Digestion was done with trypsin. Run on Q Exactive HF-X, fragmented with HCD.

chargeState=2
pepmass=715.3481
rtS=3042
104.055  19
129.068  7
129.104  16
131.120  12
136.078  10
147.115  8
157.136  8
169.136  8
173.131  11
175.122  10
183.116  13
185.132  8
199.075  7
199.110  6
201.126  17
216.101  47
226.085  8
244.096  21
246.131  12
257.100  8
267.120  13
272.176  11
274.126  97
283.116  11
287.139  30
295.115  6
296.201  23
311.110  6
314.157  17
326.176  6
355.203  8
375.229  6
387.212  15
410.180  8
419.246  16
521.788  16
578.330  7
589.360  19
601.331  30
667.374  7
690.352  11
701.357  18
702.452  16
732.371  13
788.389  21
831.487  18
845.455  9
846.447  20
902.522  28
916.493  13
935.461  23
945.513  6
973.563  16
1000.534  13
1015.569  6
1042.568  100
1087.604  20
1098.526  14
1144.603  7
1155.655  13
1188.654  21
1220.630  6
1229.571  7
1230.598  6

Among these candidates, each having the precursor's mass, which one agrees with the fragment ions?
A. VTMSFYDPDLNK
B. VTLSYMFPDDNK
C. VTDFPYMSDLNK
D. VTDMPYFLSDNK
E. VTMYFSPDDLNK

Best fit: E
Matched b and y ions per candidate: 5 for A, 3 for B, 3 for C, 3 for D and 7 for E.

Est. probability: 0.99
Marked peaks:
* 104.055 = imm. M
* 129.104 = y1-H2O+
* 136.078 = imm. Y
* 147.115 = y1+
* 173.131 = a2+
* 183.116 = b2-H2O+
* 201.126 = b2+
* 314.157 = b3-H2O+
* 701.357 = y6+
* 788.389 = y7+
* 935.461 = y8+
* 1098.526 = y9+
* 1229.571 = y10+
Probable co-eluting peptide: TNAIEDEKVEVALMPEVEK/3 at m/z 715.38, with b2+ 216.101, b3+ 287.139, y3+ 375.229, y5+ 601.331, y6+ 732.371, y7+ 845.455, y8+ 916.493, y9+ 1015.569, y10+ 1144.603